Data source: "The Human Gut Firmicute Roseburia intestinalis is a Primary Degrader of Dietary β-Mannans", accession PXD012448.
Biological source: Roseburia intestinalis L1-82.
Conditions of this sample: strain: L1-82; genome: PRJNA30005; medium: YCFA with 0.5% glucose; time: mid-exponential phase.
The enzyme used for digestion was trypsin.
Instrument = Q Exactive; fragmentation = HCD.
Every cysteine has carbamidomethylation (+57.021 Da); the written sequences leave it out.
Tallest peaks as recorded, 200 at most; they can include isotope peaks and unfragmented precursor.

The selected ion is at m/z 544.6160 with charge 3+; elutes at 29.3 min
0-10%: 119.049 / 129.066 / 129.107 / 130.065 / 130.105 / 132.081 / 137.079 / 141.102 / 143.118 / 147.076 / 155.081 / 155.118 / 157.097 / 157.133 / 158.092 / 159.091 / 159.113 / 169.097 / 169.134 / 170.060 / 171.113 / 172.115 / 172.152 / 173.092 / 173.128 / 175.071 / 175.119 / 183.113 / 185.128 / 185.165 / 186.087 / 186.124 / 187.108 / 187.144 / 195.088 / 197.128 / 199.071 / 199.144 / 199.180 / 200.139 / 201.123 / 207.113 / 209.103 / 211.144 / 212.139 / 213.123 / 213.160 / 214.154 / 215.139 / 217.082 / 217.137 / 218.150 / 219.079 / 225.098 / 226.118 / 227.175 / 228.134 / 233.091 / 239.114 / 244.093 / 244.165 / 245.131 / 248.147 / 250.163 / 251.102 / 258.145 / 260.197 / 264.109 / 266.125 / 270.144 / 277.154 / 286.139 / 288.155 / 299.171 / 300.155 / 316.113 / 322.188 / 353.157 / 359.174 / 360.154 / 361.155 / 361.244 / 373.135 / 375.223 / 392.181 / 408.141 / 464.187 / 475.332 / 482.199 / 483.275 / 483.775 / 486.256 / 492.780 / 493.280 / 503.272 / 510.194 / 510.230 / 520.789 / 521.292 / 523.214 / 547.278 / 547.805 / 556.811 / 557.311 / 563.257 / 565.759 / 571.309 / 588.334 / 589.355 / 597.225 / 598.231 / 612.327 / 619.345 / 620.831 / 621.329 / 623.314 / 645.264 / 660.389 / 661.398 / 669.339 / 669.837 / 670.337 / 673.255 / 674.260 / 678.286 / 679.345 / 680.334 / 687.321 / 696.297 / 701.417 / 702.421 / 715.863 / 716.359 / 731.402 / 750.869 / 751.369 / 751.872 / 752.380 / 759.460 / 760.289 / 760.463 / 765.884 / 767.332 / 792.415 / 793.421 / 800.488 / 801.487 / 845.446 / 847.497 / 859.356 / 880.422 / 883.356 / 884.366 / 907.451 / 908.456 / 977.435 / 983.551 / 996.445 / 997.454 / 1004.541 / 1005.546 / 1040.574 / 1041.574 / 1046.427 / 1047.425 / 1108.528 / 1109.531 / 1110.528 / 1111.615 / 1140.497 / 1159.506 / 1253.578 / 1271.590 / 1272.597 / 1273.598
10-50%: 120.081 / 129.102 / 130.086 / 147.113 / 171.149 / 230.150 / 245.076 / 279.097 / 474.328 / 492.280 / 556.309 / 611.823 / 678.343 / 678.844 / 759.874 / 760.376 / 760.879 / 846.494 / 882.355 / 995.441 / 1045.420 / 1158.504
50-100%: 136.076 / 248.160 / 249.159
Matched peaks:
129.066 → AG internal
129.102 → y1-H2O
130.086 → y1-NH3
136.076 → Y immonium
137.079 → Y immonium+i
143.118 → VA-CO internal
147.113 → y1
159.113 → SV-CO internal
169.097 → SV-H2O internal
171.113 → VA internal
187.108 → SV internal
187.144 → IT-CO internal
195.088 → GH internal
197.128 → IT-H2O internal
199.180 → LI-CO internal
215.139 → IT internal
217.082 → DE-CO internal
225.098 → HS internal
227.175 → LI internal
230.150 → y2-H2O
245.076 → DE internal
248.160 → y2
249.159 → a2
250.163 → a2+i
251.102 → YD-CO internal
258.145 → SVA internal
266.125 → AGH internal
277.154 → b2
279.097 → YD internal
286.139 → VAD internal
300.155 → ADL internal
316.113 → DEA internal
322.188 → y6-NH3²⁺
353.157 → AGHS internal
361.244 → y3
373.135 → DEAG internal
392.181 → b3
408.141 → YDE internal
474.328 → y4
475.332 → y4+i
483.275 → y9-H2O²⁺
483.775 → y9-H2O²⁺+i
492.280 → y9²⁺
492.780 → y9²⁺+i
493.280 → y9²⁺+2i
520.789 → y10²⁺
521.292 → y10²⁺+i
556.309 → y11²⁺
556.811 → y11²⁺+i
557.311 → y11²⁺+2i
589.355 → y5
611.823 → y12-H2O²⁺
612.327 → y12-H2O²⁺+i
620.831 → y12²⁺
621.329 → y12²⁺+i
660.389 → y6
669.339 → y13-H2O²⁺
669.837 → y13-H2O²⁺+i
670.337 → y13-H2O²⁺+2i
678.343 → y13²⁺
678.844 → y13²⁺+i
679.345 → y13²⁺+2i
750.869 → y14-H2O²⁺
759.460 → y7
759.874 → y14²⁺
760.376 → y14²⁺+i
760.879 → y14²⁺+2i
846.494 → y8
847.497 → y8+i
983.551 → y9
1040.574 → y10
1041.574 → y10+i
1111.615 → y11
1140.497 → b11-H2O
1158.504 → b11
1159.506 → b11+i
1253.578 → b12-H2O
1271.590 → b12
1272.597 → b12+i
1273.598 → b12+2i
Interpretation: IYDEAGHSVADLITK
ID confidence: confident
Mods: none
Molecular formula: C72H114N18O25
Error: +3.6 ppm
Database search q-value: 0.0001
Protein: Nicotinate phosphoribosyltransferase (pncB, C7GF02)
Taxon: Roseburia intestinalis
Observed mass: 1630.826 Da
Stretches of unproven order: none